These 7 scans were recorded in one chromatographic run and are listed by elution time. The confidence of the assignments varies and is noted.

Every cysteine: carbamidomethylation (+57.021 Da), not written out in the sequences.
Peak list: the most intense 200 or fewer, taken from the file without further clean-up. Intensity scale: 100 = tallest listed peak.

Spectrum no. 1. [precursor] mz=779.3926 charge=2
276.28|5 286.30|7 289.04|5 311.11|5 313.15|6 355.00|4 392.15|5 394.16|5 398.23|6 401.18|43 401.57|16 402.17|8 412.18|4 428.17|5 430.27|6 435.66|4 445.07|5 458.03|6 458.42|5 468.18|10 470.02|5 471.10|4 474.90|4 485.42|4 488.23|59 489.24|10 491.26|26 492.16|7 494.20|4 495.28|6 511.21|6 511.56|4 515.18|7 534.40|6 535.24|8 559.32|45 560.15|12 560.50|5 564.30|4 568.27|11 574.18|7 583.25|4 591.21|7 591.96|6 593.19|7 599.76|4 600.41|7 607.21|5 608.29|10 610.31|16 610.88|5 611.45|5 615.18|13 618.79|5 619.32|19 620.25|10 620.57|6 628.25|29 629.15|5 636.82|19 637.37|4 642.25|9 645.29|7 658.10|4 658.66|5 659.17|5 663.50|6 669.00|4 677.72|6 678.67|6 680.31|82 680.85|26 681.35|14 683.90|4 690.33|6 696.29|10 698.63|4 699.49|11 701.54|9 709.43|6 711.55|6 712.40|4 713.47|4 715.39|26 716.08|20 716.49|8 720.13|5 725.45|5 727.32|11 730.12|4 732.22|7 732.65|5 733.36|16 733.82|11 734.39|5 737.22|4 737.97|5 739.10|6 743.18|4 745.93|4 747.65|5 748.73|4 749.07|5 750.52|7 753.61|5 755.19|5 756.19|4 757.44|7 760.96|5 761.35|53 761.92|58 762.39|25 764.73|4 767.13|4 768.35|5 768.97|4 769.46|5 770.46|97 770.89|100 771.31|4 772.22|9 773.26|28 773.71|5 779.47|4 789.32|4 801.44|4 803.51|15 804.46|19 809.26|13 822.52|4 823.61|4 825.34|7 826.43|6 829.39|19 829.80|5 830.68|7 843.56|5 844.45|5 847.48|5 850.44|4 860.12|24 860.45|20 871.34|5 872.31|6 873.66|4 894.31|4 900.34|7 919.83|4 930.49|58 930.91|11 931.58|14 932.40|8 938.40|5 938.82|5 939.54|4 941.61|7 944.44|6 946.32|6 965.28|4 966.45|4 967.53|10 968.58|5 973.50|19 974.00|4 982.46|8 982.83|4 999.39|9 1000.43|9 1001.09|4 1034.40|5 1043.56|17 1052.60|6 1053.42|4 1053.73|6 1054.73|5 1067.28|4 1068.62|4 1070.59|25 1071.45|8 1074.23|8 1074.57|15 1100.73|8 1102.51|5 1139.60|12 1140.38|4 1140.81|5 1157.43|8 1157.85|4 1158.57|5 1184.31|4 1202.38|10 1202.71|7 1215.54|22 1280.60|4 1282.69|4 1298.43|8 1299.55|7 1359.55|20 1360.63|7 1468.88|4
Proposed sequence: VVSGN(+0.98)GLTNGVASPER
Match confidence: 98%
Modifications: deamidation on N5 | Calculated mass: 1556.7794 Da | Mass error: -5.6 ppm
Identified fragments: 401.18: y3+, 488.23: y4+, 489.24: y4+ 13C, 515.18: b6+, 559.32: y5+, 560.15: y5+ 13C, 608.29: y12++, 610.31: b7-H2O+, 628.25: b7+, 629.15: b7+ 13C, 636.82: y13++, 680.31: y14++, 715.39: y7+, 770.46: p-H2O++, 825.34: b9-H2O+, 829.39: y8+, 900.34: b10+, 930.49: y9+, 982.46: b11-NH3+, 999.39: b11+, 1043.56: y10+, 1070.59: b12+, 1071.45: b12+ 13C, 1139.60: b13-H2O+, 1157.43: b13+, 1215.54: y12+, 1359.55: y14+, 1360.63: y14+ 13C

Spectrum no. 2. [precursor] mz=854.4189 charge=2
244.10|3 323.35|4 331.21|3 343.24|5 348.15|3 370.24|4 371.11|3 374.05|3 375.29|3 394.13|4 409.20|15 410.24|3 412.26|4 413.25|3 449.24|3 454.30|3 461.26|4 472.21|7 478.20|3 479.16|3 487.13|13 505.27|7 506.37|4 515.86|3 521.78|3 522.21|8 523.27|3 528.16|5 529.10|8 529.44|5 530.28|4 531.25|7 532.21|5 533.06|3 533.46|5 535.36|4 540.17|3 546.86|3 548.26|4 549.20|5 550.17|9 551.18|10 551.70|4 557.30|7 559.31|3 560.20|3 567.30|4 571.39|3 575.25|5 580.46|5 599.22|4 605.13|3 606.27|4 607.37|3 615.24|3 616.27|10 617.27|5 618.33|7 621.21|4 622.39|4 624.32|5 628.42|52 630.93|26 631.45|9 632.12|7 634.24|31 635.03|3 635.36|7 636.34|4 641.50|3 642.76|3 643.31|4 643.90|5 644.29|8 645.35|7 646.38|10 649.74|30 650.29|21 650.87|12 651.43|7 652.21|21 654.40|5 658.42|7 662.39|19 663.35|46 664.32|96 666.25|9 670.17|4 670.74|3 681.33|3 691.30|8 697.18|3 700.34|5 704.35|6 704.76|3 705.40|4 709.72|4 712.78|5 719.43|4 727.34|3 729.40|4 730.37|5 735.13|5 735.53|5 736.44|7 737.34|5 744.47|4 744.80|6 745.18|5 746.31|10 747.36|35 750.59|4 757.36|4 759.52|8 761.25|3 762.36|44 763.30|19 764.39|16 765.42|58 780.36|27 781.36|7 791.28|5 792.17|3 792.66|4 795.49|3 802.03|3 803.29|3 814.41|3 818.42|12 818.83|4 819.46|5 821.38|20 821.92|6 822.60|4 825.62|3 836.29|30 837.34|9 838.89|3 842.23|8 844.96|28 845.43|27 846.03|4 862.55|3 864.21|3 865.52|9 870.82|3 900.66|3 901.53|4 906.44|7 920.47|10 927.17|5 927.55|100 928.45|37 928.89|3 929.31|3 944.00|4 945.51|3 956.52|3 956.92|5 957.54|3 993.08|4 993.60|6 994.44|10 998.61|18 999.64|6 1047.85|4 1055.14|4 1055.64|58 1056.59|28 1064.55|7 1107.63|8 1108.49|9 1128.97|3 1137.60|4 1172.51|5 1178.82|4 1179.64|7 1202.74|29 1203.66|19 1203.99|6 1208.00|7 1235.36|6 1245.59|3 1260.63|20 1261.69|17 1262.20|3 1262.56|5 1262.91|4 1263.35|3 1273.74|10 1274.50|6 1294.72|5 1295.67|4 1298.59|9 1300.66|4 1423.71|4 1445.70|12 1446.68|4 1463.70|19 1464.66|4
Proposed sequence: MSGGTAFGAPATSVEVPK at M+1
Match confidence: 99%
Modifications: none | Calculated mass: 1705.8345 Da
Identified fragments: 244.10: y2+, 343.24: y3+, 454.30: y4-H2O+, 472.21: y4+, 487.13: b6-H2O+, 505.27: b6+, 571.39: y5+, 624.32: a7+, 628.42: y13-H2O++, 634.24: b7-H2O+, 652.21: b7+, 658.42: y6+, 681.33: a8+, 691.30: b8-H2O+, 759.52: y7+, 762.36: b9-H2O+, 763.30: b9-H2O+ 13C, 780.36: b9+, 781.36: b9+ 13C, 844.96: p-H2O++, 920.47: a11+, 927.55: y9+, 928.45: y9+ 13C, 998.61: y10+, 999.64: y10+ 13C, 1055.64: y11+, 1056.59: y11+ 13C, 1108.49: a13+, 1202.74: y12+, 1203.66: y12+ 13C, 1273.74: y13+, 1445.70: b16-H2O+, 1446.68: b16-H2O+ 13C, 1463.70: b16+, 1464.66: b16+ 13C

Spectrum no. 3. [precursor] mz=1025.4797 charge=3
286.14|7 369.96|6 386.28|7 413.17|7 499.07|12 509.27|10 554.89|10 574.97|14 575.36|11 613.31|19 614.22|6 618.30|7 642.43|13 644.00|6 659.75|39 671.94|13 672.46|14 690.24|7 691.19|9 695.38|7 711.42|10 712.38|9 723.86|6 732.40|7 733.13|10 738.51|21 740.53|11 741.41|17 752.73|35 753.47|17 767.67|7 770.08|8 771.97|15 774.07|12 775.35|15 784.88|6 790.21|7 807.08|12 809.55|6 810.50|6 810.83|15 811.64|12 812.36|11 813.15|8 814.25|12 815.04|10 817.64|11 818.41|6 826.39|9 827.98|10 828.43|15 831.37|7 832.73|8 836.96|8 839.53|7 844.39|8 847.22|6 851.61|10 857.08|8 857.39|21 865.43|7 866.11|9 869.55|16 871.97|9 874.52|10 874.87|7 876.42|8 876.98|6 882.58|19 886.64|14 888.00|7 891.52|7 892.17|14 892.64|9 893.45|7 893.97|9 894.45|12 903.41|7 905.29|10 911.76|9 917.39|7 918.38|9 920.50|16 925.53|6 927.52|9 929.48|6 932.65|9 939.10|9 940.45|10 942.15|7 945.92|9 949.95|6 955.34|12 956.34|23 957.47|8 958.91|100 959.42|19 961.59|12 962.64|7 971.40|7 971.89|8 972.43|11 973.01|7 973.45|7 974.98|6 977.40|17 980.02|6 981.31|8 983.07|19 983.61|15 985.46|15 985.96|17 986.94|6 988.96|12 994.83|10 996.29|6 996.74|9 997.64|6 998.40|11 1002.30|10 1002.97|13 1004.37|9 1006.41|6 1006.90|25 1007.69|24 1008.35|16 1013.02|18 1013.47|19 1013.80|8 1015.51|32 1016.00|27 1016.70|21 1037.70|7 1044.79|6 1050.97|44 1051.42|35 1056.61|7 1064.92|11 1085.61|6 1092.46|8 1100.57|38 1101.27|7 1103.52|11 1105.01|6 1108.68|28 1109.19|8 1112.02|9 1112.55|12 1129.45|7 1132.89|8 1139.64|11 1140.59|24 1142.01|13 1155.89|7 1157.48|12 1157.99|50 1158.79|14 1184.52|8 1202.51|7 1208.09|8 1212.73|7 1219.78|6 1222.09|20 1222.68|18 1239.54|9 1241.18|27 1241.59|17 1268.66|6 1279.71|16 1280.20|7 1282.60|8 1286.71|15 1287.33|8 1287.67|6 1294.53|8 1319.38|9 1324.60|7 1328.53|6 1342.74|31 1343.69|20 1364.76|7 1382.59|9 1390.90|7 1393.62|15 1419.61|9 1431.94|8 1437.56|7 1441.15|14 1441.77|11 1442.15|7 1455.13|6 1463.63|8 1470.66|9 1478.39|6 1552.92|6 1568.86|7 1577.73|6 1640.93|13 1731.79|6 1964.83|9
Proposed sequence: QCNLDKDVALPAEDADTAELTLDERDR at M+1
Match confidence: 99%
Modifications: only the fixed ones | Calculated mass: 3072.4306 Da
Identified fragments: 575.36: y4+, 613.31: b5-H2O+, 659.75: y11++, 690.24: y5+, 741.41: b6-H2O+, 752.73: y13++, 857.39: b7-NH3+, 874.52: b7+, 874.87: y15++, 955.34: b8-H2O+ or b18-H2O++, 958.91: y17++, 1015.51: y18++, 1050.97: y19++, 1085.61: b20++, 1100.57: y20++, 1139.64: b10-H2O+, 1157.48: b10+, 1157.99: y21++, 1222.09: y22++, 1279.71: y23++, 1640.93: b15+

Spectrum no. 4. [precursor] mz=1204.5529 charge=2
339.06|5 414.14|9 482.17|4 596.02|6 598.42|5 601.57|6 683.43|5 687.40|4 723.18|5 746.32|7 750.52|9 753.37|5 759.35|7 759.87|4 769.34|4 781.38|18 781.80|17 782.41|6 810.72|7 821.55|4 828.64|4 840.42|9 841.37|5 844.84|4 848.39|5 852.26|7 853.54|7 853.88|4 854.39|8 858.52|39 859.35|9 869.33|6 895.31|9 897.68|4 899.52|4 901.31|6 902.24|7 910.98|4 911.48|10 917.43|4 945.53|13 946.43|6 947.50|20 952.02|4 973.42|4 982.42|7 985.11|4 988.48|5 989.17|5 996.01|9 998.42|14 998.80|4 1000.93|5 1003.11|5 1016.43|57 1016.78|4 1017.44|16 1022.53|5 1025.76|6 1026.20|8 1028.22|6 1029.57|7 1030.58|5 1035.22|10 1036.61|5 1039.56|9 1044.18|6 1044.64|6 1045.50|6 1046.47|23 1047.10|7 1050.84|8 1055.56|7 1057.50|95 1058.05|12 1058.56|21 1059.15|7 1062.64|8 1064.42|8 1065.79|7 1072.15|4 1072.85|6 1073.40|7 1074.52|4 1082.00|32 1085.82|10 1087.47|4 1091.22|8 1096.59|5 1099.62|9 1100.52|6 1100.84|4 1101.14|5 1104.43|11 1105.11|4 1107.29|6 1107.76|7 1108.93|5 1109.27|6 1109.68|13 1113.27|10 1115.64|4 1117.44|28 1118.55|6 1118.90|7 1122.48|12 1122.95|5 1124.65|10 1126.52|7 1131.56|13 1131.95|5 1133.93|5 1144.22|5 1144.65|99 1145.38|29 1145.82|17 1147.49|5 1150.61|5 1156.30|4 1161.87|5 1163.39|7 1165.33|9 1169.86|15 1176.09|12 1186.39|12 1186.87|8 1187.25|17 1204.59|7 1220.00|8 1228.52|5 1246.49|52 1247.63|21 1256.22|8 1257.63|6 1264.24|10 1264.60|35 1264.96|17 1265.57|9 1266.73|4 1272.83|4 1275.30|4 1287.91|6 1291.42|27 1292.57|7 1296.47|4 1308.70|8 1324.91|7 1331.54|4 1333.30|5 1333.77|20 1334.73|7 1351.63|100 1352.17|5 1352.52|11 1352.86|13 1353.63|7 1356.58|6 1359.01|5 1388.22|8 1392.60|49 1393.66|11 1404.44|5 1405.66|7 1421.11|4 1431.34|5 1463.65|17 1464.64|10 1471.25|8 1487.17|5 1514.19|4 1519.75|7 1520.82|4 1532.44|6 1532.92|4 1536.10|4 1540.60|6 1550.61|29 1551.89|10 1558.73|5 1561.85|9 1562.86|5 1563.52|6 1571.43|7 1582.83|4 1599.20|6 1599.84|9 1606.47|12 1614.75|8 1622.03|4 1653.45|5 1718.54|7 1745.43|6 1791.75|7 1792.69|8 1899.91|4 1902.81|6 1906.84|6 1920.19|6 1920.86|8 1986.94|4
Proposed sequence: SLEDGKEVSATFSPNDNELEVQ
Match confidence: 99%
Modifications: none | Calculated mass: 2407.1027 Da | Mass error: -4.8 ppm
Identified fragments: 759.35: b7+, 840.42: b8-H2O+, 858.52: b8+, 859.35: b8+ 13C, 917.43: a9+, 945.53: b9+, 946.43: b9+ 13C, 988.48: a10+, 998.42: b10-H2O+, 1016.43: b10+, 1039.56: y9-H2O+, 1057.50: y9+, 1082.00: b20++, 1099.62: b11-H2O+, 1104.43: y20++, 1117.44: b11+, 1118.55: b11+ 13C, 1126.52: y10-H2O+, 1131.56: b21++, 1144.65: y10+, 1246.49: b12-H2O+, 1247.63: b12-H2O+ 13C, 1264.60: b12+, 1291.42: y11+, 1292.57: y11+ 13C, 1351.63: b13+, 1392.60: y12+, 1393.66: y12+ 13C, 1463.65: y13+, 1464.64: y13+ 13C, 1550.61: y14+, 1791.75: b17+, 1792.69: b17+ 13C, 1902.81: b18-H2O+, 1906.84: y17+, 1920.86: b18+

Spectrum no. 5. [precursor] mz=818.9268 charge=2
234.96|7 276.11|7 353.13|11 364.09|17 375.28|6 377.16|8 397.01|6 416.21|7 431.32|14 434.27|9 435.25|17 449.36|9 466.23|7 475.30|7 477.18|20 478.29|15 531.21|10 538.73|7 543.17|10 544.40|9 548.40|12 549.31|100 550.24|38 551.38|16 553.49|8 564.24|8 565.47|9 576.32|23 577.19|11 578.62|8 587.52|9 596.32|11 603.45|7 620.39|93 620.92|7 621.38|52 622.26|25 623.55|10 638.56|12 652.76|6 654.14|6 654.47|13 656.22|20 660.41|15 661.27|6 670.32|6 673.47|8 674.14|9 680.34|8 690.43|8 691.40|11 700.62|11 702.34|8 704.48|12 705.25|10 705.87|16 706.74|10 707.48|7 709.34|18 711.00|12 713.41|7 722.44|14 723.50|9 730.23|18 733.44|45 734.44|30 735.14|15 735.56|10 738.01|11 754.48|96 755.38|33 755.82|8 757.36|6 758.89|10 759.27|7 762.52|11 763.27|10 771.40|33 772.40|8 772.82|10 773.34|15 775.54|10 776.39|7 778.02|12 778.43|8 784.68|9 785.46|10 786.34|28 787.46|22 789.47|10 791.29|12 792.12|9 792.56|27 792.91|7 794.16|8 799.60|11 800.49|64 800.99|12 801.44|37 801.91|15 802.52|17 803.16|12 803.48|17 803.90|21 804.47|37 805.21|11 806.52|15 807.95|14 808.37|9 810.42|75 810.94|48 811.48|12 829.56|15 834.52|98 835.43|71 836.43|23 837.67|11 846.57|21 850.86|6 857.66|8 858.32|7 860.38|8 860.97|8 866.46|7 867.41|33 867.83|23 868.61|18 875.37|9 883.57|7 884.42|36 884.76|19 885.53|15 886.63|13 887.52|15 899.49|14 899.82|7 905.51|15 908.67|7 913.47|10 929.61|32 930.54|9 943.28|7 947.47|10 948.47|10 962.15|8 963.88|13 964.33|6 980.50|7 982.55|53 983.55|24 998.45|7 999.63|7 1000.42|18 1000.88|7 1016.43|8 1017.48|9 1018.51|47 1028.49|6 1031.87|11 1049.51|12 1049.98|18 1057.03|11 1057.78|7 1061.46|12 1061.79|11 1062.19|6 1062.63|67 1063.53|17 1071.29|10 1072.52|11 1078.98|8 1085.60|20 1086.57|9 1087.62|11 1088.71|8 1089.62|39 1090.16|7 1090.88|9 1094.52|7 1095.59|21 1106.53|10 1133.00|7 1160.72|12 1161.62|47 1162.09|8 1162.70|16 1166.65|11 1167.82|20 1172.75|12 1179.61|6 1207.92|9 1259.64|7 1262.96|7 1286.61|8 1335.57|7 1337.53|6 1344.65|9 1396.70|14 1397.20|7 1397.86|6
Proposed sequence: YAEIVNITLAN(+0.98)GTTR
Match confidence: 60%
Identified fragments: 276.11: y2+, 364.09: b3+, 377.16: y3+, 416.21: y4-H2O+, 434.27: y4+, 449.36: a4+, 477.18: b4+, 548.40: a5+, 549.31: y5+, 550.24: y5+ 13C, 576.32: b5+, 577.19: b5+ 13C, 620.39: y6+, 673.47: b6-NH3+, 690.43: b6+, 733.44: y7+, 785.46: b7-H2O+, 803.48: b7+, 810.42: p-H2O++, 834.52: y8+, 887.52: b8-NH3+, 947.47: y9+, 1017.48: b9+, 1061.46: y10+, 1160.72: y11+

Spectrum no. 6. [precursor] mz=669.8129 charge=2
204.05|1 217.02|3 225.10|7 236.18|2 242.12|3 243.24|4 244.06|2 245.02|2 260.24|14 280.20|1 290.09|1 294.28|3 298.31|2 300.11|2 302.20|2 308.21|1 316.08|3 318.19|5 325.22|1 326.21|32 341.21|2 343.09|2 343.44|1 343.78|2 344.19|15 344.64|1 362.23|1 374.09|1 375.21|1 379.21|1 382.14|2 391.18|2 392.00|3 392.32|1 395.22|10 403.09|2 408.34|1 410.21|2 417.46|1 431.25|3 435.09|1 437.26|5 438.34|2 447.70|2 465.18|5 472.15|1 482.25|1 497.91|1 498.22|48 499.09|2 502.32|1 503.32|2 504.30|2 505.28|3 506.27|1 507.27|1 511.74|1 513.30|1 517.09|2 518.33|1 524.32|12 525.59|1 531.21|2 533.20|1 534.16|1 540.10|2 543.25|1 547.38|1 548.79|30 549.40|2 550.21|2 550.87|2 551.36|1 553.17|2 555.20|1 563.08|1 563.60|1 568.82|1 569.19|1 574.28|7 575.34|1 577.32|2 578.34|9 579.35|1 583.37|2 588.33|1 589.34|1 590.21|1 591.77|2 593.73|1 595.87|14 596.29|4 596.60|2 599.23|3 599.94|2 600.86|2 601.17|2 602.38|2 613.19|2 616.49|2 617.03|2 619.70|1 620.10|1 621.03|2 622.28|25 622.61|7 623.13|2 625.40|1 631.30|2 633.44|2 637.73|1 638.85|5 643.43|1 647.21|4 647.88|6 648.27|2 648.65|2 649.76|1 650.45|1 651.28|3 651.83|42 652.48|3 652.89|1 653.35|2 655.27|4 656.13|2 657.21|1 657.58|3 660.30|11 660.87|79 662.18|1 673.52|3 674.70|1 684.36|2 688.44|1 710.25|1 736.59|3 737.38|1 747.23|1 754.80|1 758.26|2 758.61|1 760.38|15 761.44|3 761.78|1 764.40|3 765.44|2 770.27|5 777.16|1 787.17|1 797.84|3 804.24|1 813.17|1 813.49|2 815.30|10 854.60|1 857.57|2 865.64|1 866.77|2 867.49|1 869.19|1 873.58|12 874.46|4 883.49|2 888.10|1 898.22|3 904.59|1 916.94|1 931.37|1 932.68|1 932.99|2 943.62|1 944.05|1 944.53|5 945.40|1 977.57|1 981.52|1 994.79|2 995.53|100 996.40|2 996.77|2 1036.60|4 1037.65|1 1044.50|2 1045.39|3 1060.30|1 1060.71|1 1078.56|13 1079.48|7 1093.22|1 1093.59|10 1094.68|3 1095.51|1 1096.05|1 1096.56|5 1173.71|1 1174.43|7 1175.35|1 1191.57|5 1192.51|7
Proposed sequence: (+27.99)-ITTPQDMETFK
Match confidence: 85%
Modifications: formylation on the N-terminus | Calculated mass: 1337.6173 Da | Mass error: -4.5 ppm
Identified fragments: 225.10: b2-H2O+, 243.24: b2+, 294.28: y2+, 326.21: b3-H2O+, 344.19: b3+, 395.22: y3+, 498.22: y8++, 524.32: y4+, 548.79: y9++, 655.27: y5+, 656.13: y5+ 13C, 660.87: p-H2O++, 684.36: b6+, 770.27: y6+, 815.30: b7+, 944.53: b8+, 945.40: b8+ 13C, 995.53: y8+, 996.40: y8+ 13C, 1045.39: b9+, 1078.56: y9-H2O+, 1096.56: y9+, 1174.43: b10-H2O+, 1175.35: b10-H2O+ 13C, 1192.51: b10+

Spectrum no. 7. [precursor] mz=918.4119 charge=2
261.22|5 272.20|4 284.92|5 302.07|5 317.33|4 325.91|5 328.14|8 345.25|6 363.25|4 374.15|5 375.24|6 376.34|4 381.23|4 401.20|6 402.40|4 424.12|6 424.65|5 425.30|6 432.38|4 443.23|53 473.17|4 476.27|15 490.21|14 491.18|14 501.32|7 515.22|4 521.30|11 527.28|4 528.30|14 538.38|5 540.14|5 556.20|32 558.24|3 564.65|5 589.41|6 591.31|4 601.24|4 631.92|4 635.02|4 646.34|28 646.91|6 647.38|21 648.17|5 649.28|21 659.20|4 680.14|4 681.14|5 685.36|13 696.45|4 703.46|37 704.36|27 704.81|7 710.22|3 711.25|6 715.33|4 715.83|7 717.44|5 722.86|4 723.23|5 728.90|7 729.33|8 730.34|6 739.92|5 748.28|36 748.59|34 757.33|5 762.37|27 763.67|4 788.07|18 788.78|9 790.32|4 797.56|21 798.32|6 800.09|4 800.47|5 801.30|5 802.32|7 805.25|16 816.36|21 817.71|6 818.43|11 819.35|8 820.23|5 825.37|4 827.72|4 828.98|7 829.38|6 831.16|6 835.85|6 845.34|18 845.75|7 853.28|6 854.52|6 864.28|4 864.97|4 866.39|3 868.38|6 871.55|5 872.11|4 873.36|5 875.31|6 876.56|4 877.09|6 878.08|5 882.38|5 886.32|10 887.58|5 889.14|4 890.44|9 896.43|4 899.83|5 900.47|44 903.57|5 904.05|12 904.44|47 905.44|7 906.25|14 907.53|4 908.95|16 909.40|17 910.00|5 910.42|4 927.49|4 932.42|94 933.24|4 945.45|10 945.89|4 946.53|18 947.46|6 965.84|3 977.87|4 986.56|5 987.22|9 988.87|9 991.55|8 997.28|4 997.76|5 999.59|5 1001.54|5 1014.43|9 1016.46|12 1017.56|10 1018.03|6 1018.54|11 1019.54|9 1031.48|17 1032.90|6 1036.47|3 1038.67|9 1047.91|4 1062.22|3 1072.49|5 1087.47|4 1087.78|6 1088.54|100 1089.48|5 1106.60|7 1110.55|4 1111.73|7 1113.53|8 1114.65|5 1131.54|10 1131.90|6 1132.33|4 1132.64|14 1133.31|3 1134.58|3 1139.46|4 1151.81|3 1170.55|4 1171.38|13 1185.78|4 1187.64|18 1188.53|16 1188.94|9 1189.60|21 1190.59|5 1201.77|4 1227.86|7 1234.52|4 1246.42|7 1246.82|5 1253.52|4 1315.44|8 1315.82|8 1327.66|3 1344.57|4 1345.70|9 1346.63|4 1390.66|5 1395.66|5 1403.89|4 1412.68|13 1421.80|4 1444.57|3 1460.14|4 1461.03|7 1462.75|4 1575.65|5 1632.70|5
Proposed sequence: (+27.99)-YSIEQVGVSCNFYGGK
Match confidence: 90%
Modifications: formylation on the N-terminus | Calculated mass: 1834.8196 Da | Mass error: -5.6 ppm
Identified fragments: 374.15: b3-H2O+, 521.30: b4+, 649.28: b5+, 685.36: y6+, 748.28: b6+, 805.25: b7+, 845.34: y7+, 904.44: b8+, 905.44: b8+ 13C, 909.40: p-H2O++, 932.42: y8+, 933.24: y8+ 13C, 991.55: b9+, 1014.43: y9-NH3+, 1031.48: y9+, 1088.54: y10+, 1089.48: y10+ 13C, 1170.55: y11-NH3+, 1187.64: y11+, 1188.53: y11+ 13C, 1412.68: b12+, 1575.65: b13+, 1632.70: b14+

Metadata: Source species: Prymnesium parvum. Sample conditions: strain: 12B1; material: lyophilized cell pellet; extract: tryptic peptides (urea/SDS lysate). The peptides result from digestion with trypsin. Acquisition details: instrument Orbitrap Fusion, fragmentation CID. The fragment scans are low resolution (about ±0.5 m/z).